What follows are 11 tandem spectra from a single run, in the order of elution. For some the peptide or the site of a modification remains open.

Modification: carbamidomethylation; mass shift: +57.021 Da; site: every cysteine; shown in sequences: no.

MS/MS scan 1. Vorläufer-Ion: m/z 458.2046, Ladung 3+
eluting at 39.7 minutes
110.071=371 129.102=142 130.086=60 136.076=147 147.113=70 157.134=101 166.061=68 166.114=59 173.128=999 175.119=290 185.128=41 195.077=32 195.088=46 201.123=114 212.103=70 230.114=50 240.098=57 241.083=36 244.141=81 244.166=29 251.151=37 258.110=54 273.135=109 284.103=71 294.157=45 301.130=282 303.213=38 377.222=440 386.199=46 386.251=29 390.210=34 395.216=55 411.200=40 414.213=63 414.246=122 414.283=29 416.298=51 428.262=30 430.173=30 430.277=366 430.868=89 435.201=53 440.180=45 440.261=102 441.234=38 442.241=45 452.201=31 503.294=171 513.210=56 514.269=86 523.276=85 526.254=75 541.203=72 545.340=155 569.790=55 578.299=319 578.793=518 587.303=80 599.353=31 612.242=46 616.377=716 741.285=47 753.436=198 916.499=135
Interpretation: QEM(+15.99)VMEYDRR - 65% or QEMVM(+15.99)EYDRR - 20%
Taxon: Dehalobacter restrictus | Measured neutral mass: 1371.592 Da
Annotated peaks (best match): 136.076 = Imm-Y, 166.114 = y(2)^2, 175.119 = y(1), 230.114 = a(2), 240.098 = b(2)-H2O, 241.083 = b(2)-NH3, 258.110 = b(2), 435.201 = y(6)^2, 452.201 = precursor-H2O^3
Likely co-fragmented peptide: SLQEYHAEIKR (3+), giving 201.123 = b(2), 303.213 = y(2), 416.298 = y(3), 545.340 = y(4), 616.377 = y(5), 753.436 = y(6), 916.499 = y(7)

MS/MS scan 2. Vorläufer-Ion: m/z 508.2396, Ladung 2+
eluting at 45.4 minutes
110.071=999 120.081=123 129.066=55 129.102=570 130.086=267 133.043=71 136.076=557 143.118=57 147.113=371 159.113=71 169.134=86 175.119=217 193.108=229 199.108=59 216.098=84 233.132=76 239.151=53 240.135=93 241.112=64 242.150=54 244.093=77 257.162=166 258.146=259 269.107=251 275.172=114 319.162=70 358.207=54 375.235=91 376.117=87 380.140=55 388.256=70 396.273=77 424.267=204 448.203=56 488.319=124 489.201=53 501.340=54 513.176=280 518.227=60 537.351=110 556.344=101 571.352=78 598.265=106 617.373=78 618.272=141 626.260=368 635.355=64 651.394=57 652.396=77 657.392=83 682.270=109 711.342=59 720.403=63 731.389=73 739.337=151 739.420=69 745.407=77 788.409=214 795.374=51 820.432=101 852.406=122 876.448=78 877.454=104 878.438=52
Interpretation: YGCM(+15.99)ITVR - 99%
Theoretical neutral mass: 1014.4627 Da | Error: +1.9 ppm | Cleavages seen: 5 of 7 | Taxon: Dehalobacter restrictus | Measured neutral mass: 1014.465 Da | Order not fixed by the main ion series: G2-C3, T6-V7
Annotated peaks: 133.043 = Imm-C(cam), 136.076 = Imm-Y, 175.119 = y(1), 257.162 = y(2)-NH3, 358.207 = y(3)-NH3, 375.235 = y(3), 488.319 = y(4), 571.352 = y(5)-CH4SO, 635.355 = y(5), 731.389 = y(6)-CH4SO, 788.409 = y(7)-CH4SO, 852.406 = y(7)
Likely co-fragmented peptide: HMEDLLQK (2+), giving 147.113 = y(1), 269.107 = b(2), 275.172 = y(2), 388.256 = y(3), 501.340 = y(4), 513.176 = b(4), 626.260 = b(5), 745.407 = y(6), 876.448 = y(7)

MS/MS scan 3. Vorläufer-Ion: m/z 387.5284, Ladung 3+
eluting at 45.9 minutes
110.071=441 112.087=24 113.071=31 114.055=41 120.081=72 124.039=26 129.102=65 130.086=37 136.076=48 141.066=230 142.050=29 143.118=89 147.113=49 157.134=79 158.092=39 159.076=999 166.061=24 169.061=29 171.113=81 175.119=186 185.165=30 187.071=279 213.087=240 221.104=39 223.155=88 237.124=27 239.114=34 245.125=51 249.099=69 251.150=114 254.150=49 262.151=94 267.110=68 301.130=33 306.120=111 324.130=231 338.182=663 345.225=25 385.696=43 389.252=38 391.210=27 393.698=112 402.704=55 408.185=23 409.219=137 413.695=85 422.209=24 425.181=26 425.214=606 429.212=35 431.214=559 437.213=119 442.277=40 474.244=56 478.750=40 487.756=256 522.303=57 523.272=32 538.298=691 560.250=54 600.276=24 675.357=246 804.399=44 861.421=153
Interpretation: DALGEHIYSR - 99%
Theoretical neutral mass: 1159.5622 Da | Error: +1.0 ppm | Cleavages seen: 9 of 9 | Taxon: Dehalobacter restrictus | Measured neutral mass: 1159.563 Da | Order not fixed by the main ion series: none
Annotated peaks: 110.071 = Imm-H, 112.087 = Imm-R-NH3, 136.076 = Imm-Y, 143.118 = internal LG-CO, 158.092 = y(1)-NH3, 159.076 = a(2), 169.061 = b(2)-H2O, 171.113 = internal LG, 175.119 = y(1), 187.071 = b(2), 223.155 = internal HI-CO, 239.114 = internal EH-CO, 245.125 = y(2)-NH3, 249.099 = internal EH-H2O, 251.150 = internal HI, 262.151 = y(2), 267.110 = internal EH, 306.120 = internal GEH-H2O, 324.130 = internal GEH, 338.182 = y(5)^2, 393.698 = y(6)-H2O^2, 402.704 = y(6)^2, 408.185 = y(3)-NH3, 422.209 = y(7)-H2O^2, 425.214 = y(3), 431.214 = y(7)^2, 437.213 = internal LGEH, 478.750 = y(8)-H2O^2, 487.756 = y(8)^2, 523.272 = y(9)^2, 538.298 = y(4), 675.357 = y(5), 804.399 = y(6), 861.421 = y(7)

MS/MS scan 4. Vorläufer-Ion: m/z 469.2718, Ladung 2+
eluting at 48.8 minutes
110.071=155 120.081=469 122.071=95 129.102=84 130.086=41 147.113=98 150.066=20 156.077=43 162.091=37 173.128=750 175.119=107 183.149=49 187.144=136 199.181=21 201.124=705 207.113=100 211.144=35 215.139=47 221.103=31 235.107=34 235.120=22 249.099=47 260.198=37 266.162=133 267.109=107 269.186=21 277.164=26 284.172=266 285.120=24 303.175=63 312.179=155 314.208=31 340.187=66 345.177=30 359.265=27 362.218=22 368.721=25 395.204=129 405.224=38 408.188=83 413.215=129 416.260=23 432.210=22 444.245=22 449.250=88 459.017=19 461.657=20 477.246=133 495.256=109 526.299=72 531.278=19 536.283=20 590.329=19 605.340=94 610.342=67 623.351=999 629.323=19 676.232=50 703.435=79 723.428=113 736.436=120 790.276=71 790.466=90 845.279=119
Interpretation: FSGSTVVIK - 90%
Theoretical neutral mass: 936.5280 Da | Error: +1.1 ppm | Cleavages seen: 5 of 8 | Taxon: Dehalobacter restrictus | Measured neutral mass: 936.529 Da | Order not fixed by the main ion series: G3-V6
Annotated peaks: 120.081 = Imm-F, 129.102 = y(1)-H2O, 130.086 = y(1)-NH3, 147.113 = y(1), 207.113 = a(2), 235.107 = b(2), 260.198 = y(2), 359.265 = y(3), 703.435 = y(7), 790.466 = y(8)

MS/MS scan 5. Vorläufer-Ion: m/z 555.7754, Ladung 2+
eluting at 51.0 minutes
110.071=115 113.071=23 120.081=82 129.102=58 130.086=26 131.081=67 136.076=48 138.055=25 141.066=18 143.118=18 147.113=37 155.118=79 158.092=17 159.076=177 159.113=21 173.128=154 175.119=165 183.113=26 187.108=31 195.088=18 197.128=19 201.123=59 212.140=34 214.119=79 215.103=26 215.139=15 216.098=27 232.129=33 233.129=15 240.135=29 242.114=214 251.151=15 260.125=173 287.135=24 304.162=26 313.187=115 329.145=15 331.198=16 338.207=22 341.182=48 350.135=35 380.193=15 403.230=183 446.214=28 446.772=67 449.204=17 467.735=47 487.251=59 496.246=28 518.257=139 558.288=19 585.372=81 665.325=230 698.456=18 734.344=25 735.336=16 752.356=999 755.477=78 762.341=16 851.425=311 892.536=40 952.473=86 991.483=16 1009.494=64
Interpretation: TGTVSFDVER - 99%
Theoretical neutral mass: 1109.5353 Da | Error: +0.8 ppm | Cleavages seen: 9 of 9 | Taxon: Dehalobacter restrictus | Measured neutral mass: 1109.536 Da | Order not fixed by the main ion series: none
Annotated peaks: 120.081 = Imm-F, 131.081 = a(2), 141.066 = b(2)-H2O, 158.092 = y(1)-NH3, 159.076 = b(2), 159.113 = internal VS-CO, 173.128 = internal TV-CO, 175.119 = y(1), 183.113 = internal TV-H2O, 187.108 = internal VS, 201.123 = internal TV, 215.103 = internal DV, 232.129 = a(3), 242.114 = b(3)-H2O, 260.125 = b(3), 287.135 = y(2)-NH3, 304.162 = y(2), 341.182 = b(4)-H2O, 350.135 = internal SFD, 403.230 = y(3), 449.204 = internal VSFD, 467.735 = y(8)-H2O^2, 496.246 = y(9)-H2O^2, 518.257 = y(4), 665.325 = y(5), 734.344 = y(6)-H2O, 735.336 = y(6)-NH3, 752.356 = y(6), 851.425 = y(7), 952.473 = y(8), 991.483 = y(9)-H2O, 1009.494 = y(9)

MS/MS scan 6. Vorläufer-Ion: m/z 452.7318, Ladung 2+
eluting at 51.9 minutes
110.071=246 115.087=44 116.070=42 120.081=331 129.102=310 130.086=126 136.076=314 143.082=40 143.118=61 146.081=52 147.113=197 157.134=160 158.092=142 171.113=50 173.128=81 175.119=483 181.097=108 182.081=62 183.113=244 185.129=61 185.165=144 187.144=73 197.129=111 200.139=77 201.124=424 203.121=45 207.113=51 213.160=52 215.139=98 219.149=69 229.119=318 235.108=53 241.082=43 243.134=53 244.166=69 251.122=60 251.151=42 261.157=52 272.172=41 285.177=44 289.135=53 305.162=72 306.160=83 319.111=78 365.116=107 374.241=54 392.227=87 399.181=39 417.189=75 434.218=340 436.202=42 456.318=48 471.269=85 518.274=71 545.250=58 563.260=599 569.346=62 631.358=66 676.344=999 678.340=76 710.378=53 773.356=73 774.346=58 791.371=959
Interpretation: LDLEQMR - 99%
Theoretical neutral mass: 903.4484 Da | Error: +0.7 ppm | Cleavages seen: 6 of 6 | Taxon: Dehalobacter restrictus | Measured neutral mass: 903.449 Da | Order not fixed by the main ion series: none
Annotated peaks: 158.092 = y(1)-NH3, 175.119 = y(1), 201.124 = a(2), 215.139 = internal LE-CO, 229.119 = b(2), 243.134 = internal LE, 289.135 = y(2)-NH3, 306.160 = y(2), 417.189 = y(3)-NH3, 434.218 = y(3), 545.250 = y(4)-H2O, 563.260 = y(4), 676.344 = y(5), 773.356 = y(6)-H2O, 774.346 = y(6)-NH3, 791.371 = y(6)

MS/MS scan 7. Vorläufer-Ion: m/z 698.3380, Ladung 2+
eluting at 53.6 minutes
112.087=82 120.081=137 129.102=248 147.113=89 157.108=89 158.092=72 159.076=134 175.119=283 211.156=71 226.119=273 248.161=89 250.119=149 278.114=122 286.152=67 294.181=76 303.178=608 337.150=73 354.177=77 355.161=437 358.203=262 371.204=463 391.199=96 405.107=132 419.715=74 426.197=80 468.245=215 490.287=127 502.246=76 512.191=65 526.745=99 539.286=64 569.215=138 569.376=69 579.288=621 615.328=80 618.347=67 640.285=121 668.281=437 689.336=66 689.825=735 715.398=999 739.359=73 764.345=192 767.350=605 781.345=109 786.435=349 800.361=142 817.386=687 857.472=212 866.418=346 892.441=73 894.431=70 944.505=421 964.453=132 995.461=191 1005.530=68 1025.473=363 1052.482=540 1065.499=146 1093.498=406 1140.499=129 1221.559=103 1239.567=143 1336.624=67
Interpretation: RVDMISDFEQR - 99%
Theoretical neutral mass: 1394.6612 Da | Error: +0.1 ppm | Cleavages seen: 9 of 10 | Taxon: Dehalobacter restrictus | Measured neutral mass: 1394.661 Da | Order not fixed by the main ion series: S6-D7
Annotated peaks: 112.087 = Imm-R-NH3, 120.081 = Imm-F, 157.108 = y(1)-H2O, 158.092 = y(1)-NH3, 175.119 = y(1), 286.152 = y(2)-NH3, 303.178 = y(2), 354.177 = b(3)-NH3, 371.204 = b(3), 502.246 = b(4), 579.288 = y(4), 615.328 = b(5), 689.336 = precursor-H2O^2, 689.825 = precursor-NH3^2, 781.345 = y(6), 800.361 = b(7)-NH3, 817.386 = b(7), 894.431 = y(7), 964.453 = b(8), 1025.473 = y(8), 1065.499 = a(9), 1093.498 = b(9), 1140.499 = y(9), 1221.559 = b(10), 1239.567 = y(10)

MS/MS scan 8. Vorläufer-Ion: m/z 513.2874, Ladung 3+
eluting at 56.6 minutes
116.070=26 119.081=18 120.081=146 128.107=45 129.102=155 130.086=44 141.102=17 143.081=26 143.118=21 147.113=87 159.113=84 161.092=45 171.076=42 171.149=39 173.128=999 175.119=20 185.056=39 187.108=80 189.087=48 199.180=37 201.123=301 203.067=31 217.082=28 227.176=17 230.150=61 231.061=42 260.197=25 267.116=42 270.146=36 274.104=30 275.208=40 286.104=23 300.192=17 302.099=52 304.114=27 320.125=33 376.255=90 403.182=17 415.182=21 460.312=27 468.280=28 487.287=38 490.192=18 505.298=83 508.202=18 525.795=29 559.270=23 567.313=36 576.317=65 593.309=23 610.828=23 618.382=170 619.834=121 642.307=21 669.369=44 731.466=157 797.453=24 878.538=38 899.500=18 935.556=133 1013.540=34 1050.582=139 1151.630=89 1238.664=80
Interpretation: TVVSTDGFLLETKK - 99%
Theoretical neutral mass: 1536.8399 Da | Error: +0.3 ppm | Cleavages seen: 12 of 13 | Taxon: Dehalobacter restrictus | Measured neutral mass: 1536.840 Da | Order not fixed by the main ion series: T1-V2
Annotated peaks: 120.081 = Imm-F, 129.102 = y(1)-H2O, 130.086 = y(1)-NH3, 147.113 = y(1), 159.113 = internal VS-CO, 161.092 = internal ST-CO, 171.076 = internal ST-H2O, 173.128 = a(2), 187.108 = internal VS, 189.087 = internal ST, 199.180 = internal LL-CO, 201.123 = b(2), 217.082 = internal TD, 227.176 = internal LL, 230.150 = internal TK, 274.104 = internal TDG, 275.208 = y(2), 286.104 = internal STD-H2O, 300.192 = b(3), 304.114 = internal STD, 320.125 = internal DGF, 376.255 = y(3), 403.182 = internal VSTD, 468.280 = y(8)^2, 487.287 = y(4)-H2O, 505.298 = y(4), 525.795 = y(9)^2, 567.313 = y(10)-H2O^2, 576.317 = y(10)^2, 610.828 = y(11)-H2O^2, 618.382 = y(5), 619.834 = y(11)^2, 642.307 = b(7)-H2O, 669.369 = y(12)^2, 731.466 = y(6), 878.538 = y(7), 935.556 = y(8), 1050.582 = y(9), 1151.630 = y(10), 1238.664 = y(11)

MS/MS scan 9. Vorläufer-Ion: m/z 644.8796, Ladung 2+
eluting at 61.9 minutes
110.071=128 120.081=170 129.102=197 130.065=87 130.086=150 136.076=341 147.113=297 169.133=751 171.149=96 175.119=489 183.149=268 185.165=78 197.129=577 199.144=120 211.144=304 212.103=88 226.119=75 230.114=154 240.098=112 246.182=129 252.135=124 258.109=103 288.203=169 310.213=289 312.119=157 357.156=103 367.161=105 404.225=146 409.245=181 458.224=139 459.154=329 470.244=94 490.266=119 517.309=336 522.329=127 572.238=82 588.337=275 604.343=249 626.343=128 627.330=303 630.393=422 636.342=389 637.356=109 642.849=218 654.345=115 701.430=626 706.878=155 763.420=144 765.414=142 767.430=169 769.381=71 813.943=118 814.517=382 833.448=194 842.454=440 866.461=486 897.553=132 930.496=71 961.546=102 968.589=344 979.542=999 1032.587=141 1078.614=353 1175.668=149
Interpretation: IPVLTQDIYVK - 99%
Theoretical neutral mass: 1287.7438 Da | Error: +0.6 ppm | Cleavages seen: 10 of 10 | Taxon: Dehalobacter restrictus | Measured neutral mass: 1287.745 Da | Order not fixed by the main ion series: none
Annotated peaks: 129.102 = y(1)-H2O, 130.086 = y(1)-NH3, 136.076 = Imm-Y, 147.113 = y(1), 183.149 = a(2), 211.144 = b(2), 246.182 = y(2), 310.213 = b(3), 409.245 = y(3), 458.224 = internal LTQD, 522.329 = y(4), 588.337 = y(10)^2, 637.356 = y(5), 654.345 = internal PVLTQD, 765.414 = y(6), 767.430 = b(7), 866.461 = y(7), 979.542 = y(8), 1078.614 = y(9), 1175.668 = y(10)
Likely co-fragmented peptide: QEAM(+15.99)LAILTGAR (2+), giving 175.119 = y(1), 258.109 = b(2), 404.225 = y(4), 517.309 = y(5), 630.393 = y(6), 701.430 = y(7), 814.517 = y(8), 961.546 = y(9), 1032.587 = y(10)

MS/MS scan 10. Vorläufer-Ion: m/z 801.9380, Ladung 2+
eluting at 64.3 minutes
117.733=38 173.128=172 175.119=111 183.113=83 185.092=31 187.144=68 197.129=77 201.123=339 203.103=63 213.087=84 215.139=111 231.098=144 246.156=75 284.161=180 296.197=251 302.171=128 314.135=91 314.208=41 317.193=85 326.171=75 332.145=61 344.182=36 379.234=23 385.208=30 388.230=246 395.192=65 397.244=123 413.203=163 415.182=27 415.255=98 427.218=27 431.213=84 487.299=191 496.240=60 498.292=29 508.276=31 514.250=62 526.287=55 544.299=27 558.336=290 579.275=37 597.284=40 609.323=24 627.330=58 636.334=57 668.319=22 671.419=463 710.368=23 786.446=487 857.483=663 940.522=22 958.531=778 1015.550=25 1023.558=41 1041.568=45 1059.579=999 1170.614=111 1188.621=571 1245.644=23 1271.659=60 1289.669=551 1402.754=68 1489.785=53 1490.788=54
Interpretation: ISLTETTADLAVAAAR - 99%
Theoretical neutral mass: 1601.8625 Da | Error: -0.6 ppm | Cleavages seen: 15 of 15 | Taxon: Dehalobacter restrictus | Measured neutral mass: 1601.861 Da | Order not fixed by the main ion series: none
Annotated peaks: 173.128 = a(2), 175.119 = y(1), 183.113 = b(2)-H2O, 185.092 = internal TT-H2O, 187.144 = internal LT-CO, 197.129 = internal LT-H2O, 201.123 = b(2), 203.103 = internal TT, 213.087 = internal TE-H2O, 215.139 = internal LT, 231.098 = internal TE, 246.156 = y(2), 284.161 = internal SLT-H2O, 296.197 = b(3)-H2O, 302.171 = internal SLT, 314.135 = internal TET-H2O, 314.208 = b(3), 317.193 = y(3), 326.171 = internal LTE-H2O, 332.145 = internal TET, 344.182 = internal LTE, 388.230 = y(4), 397.244 = b(4)-H2O, 415.255 = b(4), 431.213 = internal SLTE, 487.299 = y(5), 526.287 = b(5)-H2O, 544.299 = b(5), 558.336 = y(6), 627.330 = b(6)-H2O, 636.334 = y(13)-H2O^2, 671.419 = y(7), 786.446 = y(8), 857.483 = y(9), 940.522 = y(10)-H2O, 958.531 = y(10), 1041.568 = y(11)-H2O, 1059.579 = y(11), 1170.614 = y(12)-H2O, 1188.621 = y(12), 1271.659 = y(13)-H2O, 1289.669 = y(13), 1402.754 = y(14), 1489.785 = y(15), 1490.788 = y(15) 13C

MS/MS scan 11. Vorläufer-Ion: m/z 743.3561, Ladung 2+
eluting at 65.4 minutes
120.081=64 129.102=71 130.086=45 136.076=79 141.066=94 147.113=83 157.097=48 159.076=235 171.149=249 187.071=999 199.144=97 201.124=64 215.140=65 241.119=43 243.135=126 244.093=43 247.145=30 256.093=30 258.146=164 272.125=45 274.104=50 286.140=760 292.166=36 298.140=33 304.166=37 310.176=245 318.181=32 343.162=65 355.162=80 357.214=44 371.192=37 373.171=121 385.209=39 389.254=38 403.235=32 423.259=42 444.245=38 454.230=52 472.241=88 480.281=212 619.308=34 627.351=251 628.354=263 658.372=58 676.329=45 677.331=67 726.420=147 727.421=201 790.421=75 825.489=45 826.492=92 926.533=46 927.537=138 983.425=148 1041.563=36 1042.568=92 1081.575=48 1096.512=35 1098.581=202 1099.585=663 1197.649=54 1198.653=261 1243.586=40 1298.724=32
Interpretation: LEFISDEMQFAR - 90%
Theoretical neutral mass: 1484.6970 Da | Error: +0.5 ppm | Cleavages seen: 3 of 11 | Taxon: Dehalobacter restrictus | Measured neutral mass: 1484.698 Da | Order not fixed by the main ion series: L1-E2, S5-R12
Annotated peaks: 120.081 = Imm-F, 215.140 = a(2), 243.135 = b(2), 983.425 = y(8), 1096.512 = y(9), 1243.586 = y(10)

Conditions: The sample originates from Dehalobacter restrictus. The peptides come from proteins digested with trypsin. Fragmentation was carried out by HCD, with Orbitrap Exploris 480 as the instrument.